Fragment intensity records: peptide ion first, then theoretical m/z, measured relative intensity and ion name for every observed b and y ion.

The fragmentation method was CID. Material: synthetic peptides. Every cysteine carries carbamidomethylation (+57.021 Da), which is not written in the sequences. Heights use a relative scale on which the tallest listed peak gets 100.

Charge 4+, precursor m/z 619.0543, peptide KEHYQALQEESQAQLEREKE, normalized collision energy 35
258.145: 2 (b2); 276.155: 2 (y2); 279.637: 1 (b4++); 281.153: 2 (y4++); 334.845: 10 (y8+++); 343.666: 6 (b5++); 345.674: 1 (y5++); 377.532: 8 (y9+++);
379.185: 20 (b6++); 395.204: 6 (b3); 402.217: 3 (y6++); 435.727: 60 (b7++); 466.246: 3 (y7++); 491.232: 17 (b12+++); 492.571: 2 (y12+++); 499.756: 33 (b8++);
501.764: 11 (y8++); 514.911: 1 (b13+++); 535.257: 7 (y13+++); 557.597: 3 (b14+++); 558.267: 7 (b4); 561.299: 5 (y4); 564.278: 19 (b9++); 565.794: 5 (y9++);
572.951: 11 (y14+++); 609.310: 21 (y10++); 628.799: 6 (b10++); 639.317: 2 (y16+++); 672.315: 5 (b11++); 673.831: 40 (y11++); 686.326: 7 (b5); 690.342: 6 (y5);
693.671: 7 (y17+++); 733.354: 5 (b18+++); 736.344: 6 (b12++); 738.352: 98 (y12++); 739.357: 27 (y18+++); 757.363: 17 (b6); 771.863: 4 (b13++); 776.052: 6 (b19+++);
782.372: 7 (y19+++); 802.382: 100 (y13++); 803.426: 29 (y6); 835.892: 6 (b14++); 858.924: 22 (y14++); 870.447: 13 (b7); 892.434: 2 (b15++); 894.442: 28 (y15++);
931.484: 2 (y7); 956.955: 2 (b16++); 958.471: 1 (y16++); 998.505: 2 (b8); 1002.521: 2 (y8); 1099.527: 1 (b18++); 1217.612: 1 (y10)

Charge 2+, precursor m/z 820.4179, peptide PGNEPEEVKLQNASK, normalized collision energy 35
269.124: 8 (b3); 305.182: 3 (y3); 398.167: 34 (b4); 419.225: 9 (y4); 495.220: 2 (b5); 508.790: 1 (y9++); 547.283: 8 (y5); 621.838: 10 (y11++);
624.262: 8 (b6); 660.367: 24 (y6); 668.331: 2 (b12++); 686.359: 4 (y12++); 703.849: 4 (b13++); 743.381: 13 (y13++); 747.365: 7 (b14++); 753.305: 14 (b7);
771.892: 13 (y14++); 788.462: 33 (y7); 852.373: 21 (b8); 887.531: 21 (y8); 980.468: 12 (b9); 1016.573: 12 (y9); 1093.552: 7 (b10); 1145.616: 5 (y10);
1221.611: 11 (b11); 1242.669: 100 (y11); 1335.654: 4 (b12); 1371.711: 4 (y12); 1406.691: 5 (b13); 1493.723: 1 (b14)

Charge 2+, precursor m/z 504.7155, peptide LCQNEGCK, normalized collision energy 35
147.113: 4 (y1); 247.107: 2 (y4++); 274.122: 34 (b2); 304.129: 1 (y5++); 307.143: 5 (y2); 364.165: 18 (y3); 402.181: 9 (b3); 448.173: 64 (y7++);
493.208: 33 (y4); 516.224: 2 (b4); 607.250: 27 (y5); 645.266: 10 (b5); 702.288: 4 (b6); 735.309: 100 (y6); 862.318: 5 (b7); 895.340: 9 (y7)

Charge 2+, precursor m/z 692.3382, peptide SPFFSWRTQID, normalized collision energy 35
247.129: 9 (y2); 332.160: 18 (b3); 375.187: 2 (y3); 454.724: 1 (b7++); 476.235: 6 (y4); 479.229: 21 (b4); 505.248: 3 (b8++); 526.762: 3 (y8++);
566.261: 12 (b5); 569.277: 79 (b9++); 600.296: 19 (y9++); 625.819: 100 (b10++); 632.336: 30 (y5); 648.822: 15 (y10++); 752.340: 6 (b6); 818.416: 43 (y6);
905.448: 93 (y7); 908.441: 32 (b7); 1009.489: 13 (b8); 1052.516: 45 (y8); 1137.548: 52 (b9); 1199.584: 17 (y9)

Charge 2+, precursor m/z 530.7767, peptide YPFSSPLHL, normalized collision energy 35
261.123: 14 (b2); 269.161: 10 (y2); 382.245: 3 (y3); 400.719: 10 (y7++); 408.192: 12 (b3); 449.245: 100 (y8++); 465.229: 61 (b8++); 479.298: 11 (y4);
495.224: 6 (b4); 566.330: 17 (y5); 582.256: 3 (b5); 653.362: 27 (y6); 792.393: 17 (b7); 800.430: 50 (y7); 897.483: 6 (y8); 929.452: 6 (b8)

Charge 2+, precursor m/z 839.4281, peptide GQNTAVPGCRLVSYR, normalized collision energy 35
338.182: 12 (y2); 401.178: 6 (b4); 425.214: 24 (y3); 472.215: 12 (b5); 524.283: 18 (y4); 554.290: 100 (y9++); 571.283: 24 (b6); 603.824: 29 (y10++);
627.325: 6 (b12++); 637.367: 41 (y5); 639.343: 47 (y11++); 670.841: 6 (b13++); 689.867: 47 (y12++); 725.358: 12 (b8); 746.888: 41 (y13++); 752.372: 24 (b14++);
793.468: 76 (y6); 810.917: 53 (y14++); 953.499: 12 (y7); 1010.520: 12 (y8); 1041.489: 29 (b10); 1107.573: 82 (y9); 1154.573: 18 (b11); 1206.641: 6 (y10);
1253.642: 41 (b12); 1277.678: 6 (y11); 1340.674: 12 (b13); 1503.737: 65 (b14)

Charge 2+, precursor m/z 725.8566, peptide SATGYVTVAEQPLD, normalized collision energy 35
247.129: 3 (y2); 344.182: 30 (y3); 472.240: 15 (y4); 480.209: 10 (b5); 579.277: 26 (b6); 601.283: 14 (y5); 672.320: 100 (y6); 680.325: 13 (b7);
771.388: 12 (y7); 779.393: 57 (b8); 850.430: 10 (b9); 872.436: 35 (y8); 971.504: 19 (y9); 979.473: 17 (b10); 1107.532: 45 (b11); 1191.589: 2 (y11);
1204.584: 4 (b12)

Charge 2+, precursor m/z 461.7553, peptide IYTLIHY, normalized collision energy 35
182.081: 2 (y1); 277.155: 34 (b2); 319.140: 2 (y2); 371.218: 1 (b6++); 378.202: 6 (b3); 405.213: 3 (y6++); 432.224: 7 (y3); 491.286: 2 (b4);
545.308: 7 (y4); 646.356: 100 (y5); 741.429: 5 (b6); 809.419: 7 (y6)

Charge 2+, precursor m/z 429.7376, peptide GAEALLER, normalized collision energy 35
129.066: 12 (b2); 175.119: 18 (y1); 258.108: 17 (b3); 265.668: 3 (y4++); 301.187: 7 (y5++); 304.162: 47 (y2); 329.146: 47 (b4); 365.708: 50 (y6++);
401.227: 26 (y7++); 417.246: 100 (y3); 442.230: 60 (b5); 530.330: 58 (y4); 555.314: 40 (b6); 601.367: 50 (y5); 684.356: 17 (b7); 730.409: 22 (y6)

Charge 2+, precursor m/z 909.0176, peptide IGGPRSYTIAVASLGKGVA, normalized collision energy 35
374.240: 5 (y4); 431.261: 11 (y5); 473.261: 1 (b9++); 481.288: 2 (b5); 493.306: 3 (y11++); 508.780: 10 (b10++); 543.830: 8 (y12++); 544.345: 9 (y6);
558.314: 12 (b11++); 568.320: 1 (b6); 593.833: 6 (b12++); 631.377: 10 (y7); 637.349: 6 (b13++); 693.891: 3 (b14++); 702.414: 14 (y8); 722.401: 6 (b15++);
731.383: 5 (b7); 746.928: 2 (y15++); 786.449: 8 (b16++); 795.454: 4 (y16++); 801.483: 9 (y9); 814.960: 69 (b17++); 823.965: 5 (y17++); 832.431: 8 (b8);
852.476: 6 (y18++); 864.494: 100 (b18++); 872.520: 15 (y10); 945.515: 27 (b9); 985.604: 3 (y11); 1016.552: 35 (b10); 1086.652: 3 (y12); 1115.621: 61 (b11);
1186.658: 55 (b12); 1273.690: 23 (b13); 1336.747: 1 (y14); 1386.774: 39 (b14); 1443.795: 22 (b15); 1571.890: 1 (b16)

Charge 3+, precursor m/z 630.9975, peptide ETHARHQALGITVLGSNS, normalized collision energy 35
220.093: 3 (y2); 364.146: 5 (y4); 430.710: 2 (b7++); 466.228: 6 (b8++); 477.230: 11 (y5); 522.770: 13 (b9++); 551.281: 3 (b10++); 576.299: 3 (y6);
607.823: 17 (b11++); 658.347: 11 (b12++); 677.346: 3 (y7); 707.881: 52 (b13++); 764.423: 100 (b14++); 792.934: 44 (b15++); 830.948: 2 (y16++); 836.450: 57 (b16++);
893.471: 17 (b17++)

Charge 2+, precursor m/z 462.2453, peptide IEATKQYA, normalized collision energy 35
243.134: 50 (b2); 253.118: 5 (y2); 314.171: 6 (b3); 381.177: 2 (y3); 405.703: 2 (y7++); 415.219: 3 (b4); 417.721: 18 (b7++); 509.272: 5 (y4);
543.314: 2 (b5); 610.320: 12 (y5); 671.372: 8 (b6); 681.357: 100 (y6); 810.399: 9 (y7); 834.436: 4 (b7)

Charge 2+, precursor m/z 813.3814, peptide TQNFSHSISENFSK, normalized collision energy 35
230.114: 3 (b2); 234.145: 4 (y2); 344.156: 9 (b3); 381.213: 12 (y3); 401.678: 2 (b7++); 412.711: 2 (y7++); 456.227: 3 (y8++); 458.220: 2 (b8++);
491.225: 12 (b4); 495.256: 30 (y4); 524.757: 13 (y9++); 566.257: 2 (b10++); 568.273: 6 (y10++); 578.257: 5 (b5); 623.278: 30 (b11++); 624.299: 16 (y5);
641.807: 34 (y11++); 696.813: 8 (b12++); 698.828: 100 (y12++); 711.331: 82 (y6); 715.316: 24 (b6); 740.329: 6 (b13++); 762.857: 7 (y13++); 802.348: 18 (b7);
824.415: 28 (y7); 911.447: 92 (y8); 915.432: 40 (b8); 1002.464: 14 (b9); 1048.506: 65 (y9); 1131.506: 30 (b10); 1135.538: 87 (y10); 1245.549: 17 (b11);
1282.606: 28 (y11); 1392.618: 27 (b12); 1396.649: 35 (y12); 1479.650: 11 (b13)

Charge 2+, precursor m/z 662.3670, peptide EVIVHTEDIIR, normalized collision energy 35
229.118: 14 (b2); 288.203: 2 (y2); 342.202: 18 (b3); 401.287: 33 (y3); 441.271: 6 (b4); 442.235: 30 (y7++); 491.769: 34 (y8++); 516.314: 9 (y4);
518.769: 1 (b9++); 548.311: 50 (y9++); 575.311: 4 (b10++); 578.330: 18 (b5); 597.846: 10 (y10++); 645.357: 27 (y5); 679.377: 5 (b6); 746.404: 63 (y6);
808.420: 4 (b7); 883.463: 100 (y7); 923.447: 22 (b8); 982.532: 40 (y8); 1036.531: 5 (b9); 1095.616: 7 (y9); 1149.615: 6 (b10)